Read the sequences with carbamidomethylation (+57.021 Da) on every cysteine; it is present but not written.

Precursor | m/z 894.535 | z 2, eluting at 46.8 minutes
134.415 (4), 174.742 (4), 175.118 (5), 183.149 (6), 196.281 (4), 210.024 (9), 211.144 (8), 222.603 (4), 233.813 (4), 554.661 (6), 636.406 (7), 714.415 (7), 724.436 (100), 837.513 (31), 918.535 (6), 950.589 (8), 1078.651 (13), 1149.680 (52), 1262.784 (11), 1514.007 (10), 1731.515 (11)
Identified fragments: 175.12 y1 +R, 724.44 y6, 837.51 y7 +L, 950.59 y8 +L, 1078.65 y9 +Q, 1149.68 y10 +A, 1262.78 y11 +I, 183.15 LP-CO internal, 211.14 LP internal, 636.41 PLIAQL internal
Potential peptides:
- DSLPLIAQLLPPLLER (confidence 90%)
Formula: C83H142N20O23 | Theoretical neutral mass: 1787.0557 Da | Bonds covered: 7 of 15 | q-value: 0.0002 | Protein: Importin beta subunit (ACA1_224340, L8GST2) | Organism: Acanthamoeba castellanii | Observed mass: 1787.055 Da | Order not fixed by the main ion series: D1-L5, P11-E15

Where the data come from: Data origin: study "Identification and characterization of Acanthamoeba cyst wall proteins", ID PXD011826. Organism: Acanthamoeba castellanii str. Neff. Recorded for this sample: strain: Neff; material: purified mature cyst walls. Peptides were produced with trypsin as the protease.